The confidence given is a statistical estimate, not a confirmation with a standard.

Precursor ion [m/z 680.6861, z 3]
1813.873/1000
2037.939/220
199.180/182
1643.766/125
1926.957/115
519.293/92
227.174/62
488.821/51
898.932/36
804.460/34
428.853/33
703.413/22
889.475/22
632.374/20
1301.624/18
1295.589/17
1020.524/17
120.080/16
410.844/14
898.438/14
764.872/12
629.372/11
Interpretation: unidentified
Precursor neutral mass: 2039.036 Da

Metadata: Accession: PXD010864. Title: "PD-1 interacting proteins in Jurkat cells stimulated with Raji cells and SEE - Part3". Organism(s): Homo sapiens. Sample conditions: strain: Jurkat T cells with Raji B cells; material: cell lysate; extract: Strep-Tactin affinity purification of PD-1 complexes. Proteins were proteolysed with trypsin. MS used: Orbitrap Fusion Lumos. Fragment peaks have been charge-reduced to 1+ wherever their charge could be determined.